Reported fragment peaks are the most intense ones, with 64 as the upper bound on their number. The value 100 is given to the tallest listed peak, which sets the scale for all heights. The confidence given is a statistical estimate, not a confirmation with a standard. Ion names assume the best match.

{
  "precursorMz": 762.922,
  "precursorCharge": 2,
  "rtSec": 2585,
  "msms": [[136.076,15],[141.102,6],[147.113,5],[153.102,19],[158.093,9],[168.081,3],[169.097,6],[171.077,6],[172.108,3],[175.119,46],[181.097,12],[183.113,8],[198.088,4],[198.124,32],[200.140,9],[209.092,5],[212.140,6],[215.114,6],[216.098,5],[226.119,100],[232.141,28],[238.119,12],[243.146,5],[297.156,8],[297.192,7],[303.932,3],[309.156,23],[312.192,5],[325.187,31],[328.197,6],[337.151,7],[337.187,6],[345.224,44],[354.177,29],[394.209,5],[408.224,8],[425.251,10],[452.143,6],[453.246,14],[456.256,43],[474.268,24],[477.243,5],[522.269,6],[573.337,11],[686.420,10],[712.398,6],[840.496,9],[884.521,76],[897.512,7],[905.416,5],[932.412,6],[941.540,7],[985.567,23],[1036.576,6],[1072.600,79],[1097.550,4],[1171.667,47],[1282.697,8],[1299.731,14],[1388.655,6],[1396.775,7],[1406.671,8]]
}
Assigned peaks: 175.119 [y1]; 232.141 [y2]; 345.224 [y3]; 474.268 [y4]; 573.337 [y5]; 686.420 [y6]; 884.521 [y8]; 985.567 [y9]; 1072.600 [y10]; 1171.667 [y11]; 1299.731 [y12]; 1396.775 [y13]; 226.119 [b2]; 354.177 [b3]; 453.246 [b4]; 158.093 [y1-NH3]; 215.114 [y2-NH3]; 328.197 [y3-NH3]; 456.256 [y4-H2O]; 1282.697 [y12-NH3]; 337.151 [b3-NH3]; 522.269 [b5-H2O]; 198.124 [a2]; 425.251 [a4]; 312.192 [int PTL]; 325.187 [int PQV]
Rank 1: [+57.0215]-APQVSTPTLVEIGR
Conf.: moderate, 80%
Precursor neutral mass: 1523.829 Da

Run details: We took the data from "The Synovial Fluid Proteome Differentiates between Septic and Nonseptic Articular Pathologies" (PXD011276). Species of origin: Equus caballus. Conditions of this sample: material: synovial fluid; health: osteochondrosis; extract: ProteoMiner low-abundance protein enrichment, on-bead tryptic digest. Proteolysis was carried out with trypsin. MS used: Q Exactive.